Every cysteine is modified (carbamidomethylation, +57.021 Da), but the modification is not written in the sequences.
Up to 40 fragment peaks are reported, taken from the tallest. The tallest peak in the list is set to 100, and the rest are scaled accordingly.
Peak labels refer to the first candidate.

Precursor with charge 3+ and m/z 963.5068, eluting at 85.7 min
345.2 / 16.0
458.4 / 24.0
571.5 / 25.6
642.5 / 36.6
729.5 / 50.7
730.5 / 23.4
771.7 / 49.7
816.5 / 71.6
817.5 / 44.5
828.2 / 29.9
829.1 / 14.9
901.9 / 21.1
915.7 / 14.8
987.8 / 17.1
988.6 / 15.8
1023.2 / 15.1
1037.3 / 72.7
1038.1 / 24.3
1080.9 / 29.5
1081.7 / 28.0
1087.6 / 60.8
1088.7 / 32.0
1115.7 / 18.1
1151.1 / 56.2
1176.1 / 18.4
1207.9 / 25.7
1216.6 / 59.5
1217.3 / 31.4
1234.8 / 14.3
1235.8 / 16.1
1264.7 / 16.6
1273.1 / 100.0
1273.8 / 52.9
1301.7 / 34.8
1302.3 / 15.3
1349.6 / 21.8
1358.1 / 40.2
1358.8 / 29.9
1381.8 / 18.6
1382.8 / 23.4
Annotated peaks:
  345.2 y3
  458.4 y4
  571.5 y5
  642.5 y6
  729.5 y7
  816.5 y8
  915.7 y9
  1087.6 y11
  1234.8 y12
  1381.8 b14
  771.7 b15(2+)
  828.2 b16(2+)
  901.9 b17(2+)
  987.8 b19(2+)
  1037.3 b20(2+)
  1080.9 b21(2+)
  1273.1 b25(2+)
  1358.1 b27(2+)
  1264.7 b13-H2O
  730.5 y7+i
  817.5 y8+i
  1088.7 y11+i
Shortlist: {"SEAAMTVLSGHVVVCIFGDVSSALIGLR": 0.90}
Calculated monoisotopic mass: 2887.4936 Da; Cleavages seen: 12 of 27; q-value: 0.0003; Observed mass: 2887.499 Da; Stretches of unproven order: S1-V14, G18-D19, G26-L27

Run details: The study's record names Mus musculus and Rattus norvegicus. Digested with trypsin. Fragmentation mode: CID. MS2 resolution: low (0.5 m/z tolerance).